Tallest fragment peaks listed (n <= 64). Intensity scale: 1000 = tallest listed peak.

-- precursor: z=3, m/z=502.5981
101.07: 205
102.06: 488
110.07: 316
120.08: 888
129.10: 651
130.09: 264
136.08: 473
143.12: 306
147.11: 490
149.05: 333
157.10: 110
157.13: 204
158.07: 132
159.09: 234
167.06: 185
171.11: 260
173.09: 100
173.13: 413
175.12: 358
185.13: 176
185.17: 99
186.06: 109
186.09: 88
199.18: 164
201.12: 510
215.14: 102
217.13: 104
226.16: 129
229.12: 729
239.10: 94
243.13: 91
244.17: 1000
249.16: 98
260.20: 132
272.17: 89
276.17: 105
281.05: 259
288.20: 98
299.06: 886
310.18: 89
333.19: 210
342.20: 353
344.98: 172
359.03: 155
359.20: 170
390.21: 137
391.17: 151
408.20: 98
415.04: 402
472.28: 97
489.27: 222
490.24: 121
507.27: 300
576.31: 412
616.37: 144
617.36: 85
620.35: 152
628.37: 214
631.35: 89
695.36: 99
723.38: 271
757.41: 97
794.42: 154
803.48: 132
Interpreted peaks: 175.12 y1; 276.17 y2; 576.31 y5; 723.38 y6; 794.42 y7; 171.11 b2; 143.12 a2; 101.07 Q immonium; 102.06 E immonium; 120.08 F immonium
Sequence: VAVGQEQAFSVNTR
P(correct): 99%
Elemental formula: C64H104N20O22 | Monoisotopic mass: 1504.7634 Da | Intensity explained: 22% | Backbone bonds with an ion: 6 of 13 | Neutral mass: 1504.772 Da

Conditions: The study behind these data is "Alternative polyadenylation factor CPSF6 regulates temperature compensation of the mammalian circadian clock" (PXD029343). organism=Homo sapiens. Conditions of this sample: strain: U-2 OS; material: cells. Enzyme: trypsin. Data were collected with HCD fragmentation on Q Exactive HF.